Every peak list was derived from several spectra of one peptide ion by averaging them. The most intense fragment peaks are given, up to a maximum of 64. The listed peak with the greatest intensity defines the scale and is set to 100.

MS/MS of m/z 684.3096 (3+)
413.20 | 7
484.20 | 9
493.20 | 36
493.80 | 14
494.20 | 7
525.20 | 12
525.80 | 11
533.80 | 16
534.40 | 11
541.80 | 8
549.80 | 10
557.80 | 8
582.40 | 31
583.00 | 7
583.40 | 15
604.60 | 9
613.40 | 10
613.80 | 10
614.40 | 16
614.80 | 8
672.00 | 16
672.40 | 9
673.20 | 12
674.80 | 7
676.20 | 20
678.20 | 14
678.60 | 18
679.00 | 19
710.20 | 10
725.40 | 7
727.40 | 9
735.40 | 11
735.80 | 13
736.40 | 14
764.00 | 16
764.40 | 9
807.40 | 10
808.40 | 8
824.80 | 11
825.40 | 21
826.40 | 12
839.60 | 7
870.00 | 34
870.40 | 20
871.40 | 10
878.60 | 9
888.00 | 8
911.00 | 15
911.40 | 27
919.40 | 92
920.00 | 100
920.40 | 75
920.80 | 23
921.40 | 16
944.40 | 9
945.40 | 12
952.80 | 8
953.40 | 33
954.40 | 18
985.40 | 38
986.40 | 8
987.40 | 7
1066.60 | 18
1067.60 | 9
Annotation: y_4 at 525.20, y_5 +G at 582.40, y_6 +Q at 710.20, y_7 +D at 825.40, y_7^2 at 413.20, y_8 +C(cam) at 985.40, y_8^2 at 493.20, y_9^2 +I at 549.80, y_14^2 at 870.00, y_15^2 +V at 919.40, b_6 at 725.40, b_9 +LDI at 1066.60, b_9^2 at 533.80, b_10^2 +C(cam) at 613.80, b_12^2 +DQ at 735.40, b_13^2 +G at 764.00, b_15-H2O^2 at 878.60, b_14^2 or y_7-H2O at 807.40, b_16^2 or b_8 at 953.40, precursor-H2O^3 at 678.60, y_7+i at 826.40, y_8+i at 986.40, b_9+i at 1067.60
Candidate peptides: {"NVVFHQLDIC(cam)DQGSC(cam)MK": "almost certain, 99%"}
Modified residues: carbamidomethylation on C10 and carbamidomethylation on C15
Chemical formula: C85H135N25O28S3
Order taken from the database: N1-V2, F4-Q6, L7-D8, S14-K17

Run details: Sample from Danio rerio. Which fragmentation method? CID. Low-resolution MS/MS; allow 0.5 m/z on fragment masses.